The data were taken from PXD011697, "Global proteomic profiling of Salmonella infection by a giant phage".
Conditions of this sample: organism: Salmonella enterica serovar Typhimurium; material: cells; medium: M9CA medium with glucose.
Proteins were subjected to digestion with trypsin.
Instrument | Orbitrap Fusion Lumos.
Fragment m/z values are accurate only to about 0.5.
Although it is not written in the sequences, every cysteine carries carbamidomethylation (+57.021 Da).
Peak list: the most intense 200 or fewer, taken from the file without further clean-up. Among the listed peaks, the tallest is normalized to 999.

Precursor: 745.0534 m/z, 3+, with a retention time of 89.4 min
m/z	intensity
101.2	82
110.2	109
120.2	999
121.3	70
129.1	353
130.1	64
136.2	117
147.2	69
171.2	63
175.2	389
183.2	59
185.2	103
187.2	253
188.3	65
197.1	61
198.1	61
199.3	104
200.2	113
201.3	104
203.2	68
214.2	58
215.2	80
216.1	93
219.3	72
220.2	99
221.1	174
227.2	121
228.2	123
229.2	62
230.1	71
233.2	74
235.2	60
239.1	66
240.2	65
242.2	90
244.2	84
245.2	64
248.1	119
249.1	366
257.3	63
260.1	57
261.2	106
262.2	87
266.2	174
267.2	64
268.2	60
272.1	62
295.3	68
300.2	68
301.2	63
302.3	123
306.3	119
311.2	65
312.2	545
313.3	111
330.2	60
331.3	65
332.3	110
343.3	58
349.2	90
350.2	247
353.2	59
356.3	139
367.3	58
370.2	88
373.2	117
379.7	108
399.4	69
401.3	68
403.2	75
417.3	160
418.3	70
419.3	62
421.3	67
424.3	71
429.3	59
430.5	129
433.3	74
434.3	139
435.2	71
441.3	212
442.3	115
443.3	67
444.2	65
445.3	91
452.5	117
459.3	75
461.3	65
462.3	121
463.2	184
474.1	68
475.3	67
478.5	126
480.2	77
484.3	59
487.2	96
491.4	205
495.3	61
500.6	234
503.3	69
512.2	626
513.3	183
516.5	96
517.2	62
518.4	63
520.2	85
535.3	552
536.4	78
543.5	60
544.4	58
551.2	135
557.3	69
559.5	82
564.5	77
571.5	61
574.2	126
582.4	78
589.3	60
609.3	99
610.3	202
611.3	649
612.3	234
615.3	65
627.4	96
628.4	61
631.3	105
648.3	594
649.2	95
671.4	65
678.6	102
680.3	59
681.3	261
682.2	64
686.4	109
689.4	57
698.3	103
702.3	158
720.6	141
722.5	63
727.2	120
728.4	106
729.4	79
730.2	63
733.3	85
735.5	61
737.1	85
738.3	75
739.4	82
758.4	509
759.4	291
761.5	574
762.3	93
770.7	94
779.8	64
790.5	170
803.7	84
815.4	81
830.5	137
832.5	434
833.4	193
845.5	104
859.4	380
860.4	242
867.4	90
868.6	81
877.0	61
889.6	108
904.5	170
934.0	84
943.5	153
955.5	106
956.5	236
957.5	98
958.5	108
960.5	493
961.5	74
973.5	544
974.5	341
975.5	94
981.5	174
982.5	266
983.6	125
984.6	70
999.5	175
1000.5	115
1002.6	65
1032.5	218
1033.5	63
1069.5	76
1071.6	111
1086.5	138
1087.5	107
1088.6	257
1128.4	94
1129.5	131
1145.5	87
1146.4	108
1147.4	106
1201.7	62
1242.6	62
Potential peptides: {"AMKPEEFAQIQQAIITQMR": "secure"}
Calculated mass: 2232.1395 Da | Precursor mass error: -0.5 ppm | Bonds covered: 15 of 18 | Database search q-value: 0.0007 | Observed mass: 2232.138 Da | Order not shown by the fragments: A1-M2, P4-E5, F7-A8
Peak annotations:
ion	m/z
y1	175.2
y2	306.3
y3	434.3
y4	535.3
y5	648.3
y6	761.5
y7	832.5
y8	960.5
y9	1088.6
y10	1201.7
b2	203.2
b3	331.3
b5	557.3
b6	686.4
b8	904.5
b9	1032.5
b10	1145.5
b13^2	737.1
y5-NH3	631.3
b7-H2O or y7-NH3	815.4
imm(F)	120.2
y4 isotope	536.4
y5 isotope	649.2
y6 isotope	762.3
y8 isotope	961.5
b9 isotope	1033.5